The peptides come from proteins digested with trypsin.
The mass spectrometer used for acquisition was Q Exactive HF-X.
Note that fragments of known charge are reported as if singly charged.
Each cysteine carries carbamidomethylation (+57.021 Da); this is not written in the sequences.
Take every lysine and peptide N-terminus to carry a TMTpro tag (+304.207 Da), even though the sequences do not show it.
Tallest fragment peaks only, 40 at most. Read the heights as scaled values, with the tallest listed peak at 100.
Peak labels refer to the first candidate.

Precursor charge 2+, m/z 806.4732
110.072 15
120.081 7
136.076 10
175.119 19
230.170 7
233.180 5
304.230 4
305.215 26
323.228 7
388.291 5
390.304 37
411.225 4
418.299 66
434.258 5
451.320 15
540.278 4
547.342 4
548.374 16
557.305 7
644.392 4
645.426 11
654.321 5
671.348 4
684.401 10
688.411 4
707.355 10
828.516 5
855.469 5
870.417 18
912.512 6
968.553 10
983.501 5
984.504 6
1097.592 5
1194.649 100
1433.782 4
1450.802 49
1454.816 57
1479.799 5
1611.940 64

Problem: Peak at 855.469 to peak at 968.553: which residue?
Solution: A gap of 113.084 fits leucine or isoleucine (L/I), residue mass 113.084.

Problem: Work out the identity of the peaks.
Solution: y11 (1194.649), b1 (418.299), parent (1611.940), a1 (390.304), tag ion (305.215), y1 (175.119), y9 (968.553), y5 (557.305), y10 (1097.592), y8 (855.469), b5 (828.516), y6-NH3 (654.321), y6 (671.348), int. PELA (411.225), b3 (644.392), y5-NH3 (540.278)

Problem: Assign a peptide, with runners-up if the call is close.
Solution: IPELAINPLGDR, probability 0.99

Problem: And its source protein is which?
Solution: Calcineurin B homologous protein 1 (CHP1, A0A9F2WCY9), residues 54 to 65.

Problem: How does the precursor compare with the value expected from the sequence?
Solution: The theoretical m/z is 806.4731, which gives an error of +0.1 ppm.